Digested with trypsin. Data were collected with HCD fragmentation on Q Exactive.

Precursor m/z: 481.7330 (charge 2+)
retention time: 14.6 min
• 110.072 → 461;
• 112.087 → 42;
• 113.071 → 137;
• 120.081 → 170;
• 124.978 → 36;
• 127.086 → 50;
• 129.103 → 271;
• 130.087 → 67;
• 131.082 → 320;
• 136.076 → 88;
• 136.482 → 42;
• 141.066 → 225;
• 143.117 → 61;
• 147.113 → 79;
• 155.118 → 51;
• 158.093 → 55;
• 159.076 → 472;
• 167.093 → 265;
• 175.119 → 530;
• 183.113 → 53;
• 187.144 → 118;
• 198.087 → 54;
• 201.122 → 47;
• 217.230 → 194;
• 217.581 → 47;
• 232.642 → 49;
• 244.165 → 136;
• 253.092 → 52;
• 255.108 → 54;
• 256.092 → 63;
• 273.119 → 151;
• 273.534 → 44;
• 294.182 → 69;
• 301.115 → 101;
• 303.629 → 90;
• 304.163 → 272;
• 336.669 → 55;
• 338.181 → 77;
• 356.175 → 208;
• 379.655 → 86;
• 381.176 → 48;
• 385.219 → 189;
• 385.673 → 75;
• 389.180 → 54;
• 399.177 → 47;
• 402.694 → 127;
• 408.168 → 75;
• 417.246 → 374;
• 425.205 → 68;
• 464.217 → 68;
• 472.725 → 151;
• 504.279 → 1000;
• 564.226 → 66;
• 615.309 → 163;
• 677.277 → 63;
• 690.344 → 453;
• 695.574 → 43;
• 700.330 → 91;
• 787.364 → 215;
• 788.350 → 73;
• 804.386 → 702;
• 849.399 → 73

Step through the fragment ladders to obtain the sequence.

For precursor m/z 481.7330 and charge 2+: neutral mass 961.451 Da.

With water plus a proton (19.018) as the starting point, the y ladder from the C-terminus reads:
y1 175.119: +156.101 = R
y2 304.163: +129.044 = E
y3 417.246: +113.083 = L/I
y4 504.279: +87.033 = S
y5 690.344: +186.065 = E(+57.02)
y6 804.386: +114.042 = N
Going from the last y ion to the whole peptide (MH+): 158.07 = a gap (could be A + S, or G + T, in either order)

Start at 1.007 (a proton) and follow the b series from the N-terminus:
b2 159.076: +158.069 = a gap (could be A + S, or G + T, in either order)
b3 273.119: +114.043 = N
b 788.350: +515.231 = a gap (residues unknown)
Spacing between the final b ion and MH+ minus water: 156.10 = R

These steps get as far as <gap 158.069>NE(+57.02)SLER, leaving the gaps open. L is written for L/I.

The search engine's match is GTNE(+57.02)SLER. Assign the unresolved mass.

GT weighs 158.069, for the gap of 158.069.
The peptide's calculated mass is 961.446 Da.

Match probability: 0.90
Assignments: 112.09 = imm R-NH3; 131.08 = a_2; 141.07 = b_2-H2O; 158.09 = y_1-NH3; 159.08 = b_2; 175.12 = y_1; 183.11 = int SL-H2O; 201.12 = int SL; 255.11 = b_3-H2O; 256.09 = b_3-NH3; 273.12 = b_3; 301.12 = int NE(+57.02); 304.16 = y_2; 336.67 = y_5-H2O 2+; 402.69 = y_6 2+; 417.25 = y_3; 472.73 = parent-H2O 2+; 504.28 = y_4; 690.34 = y_5; 787.36 = y_6-NH3; 788.35 = b_7; 804.39 = y_6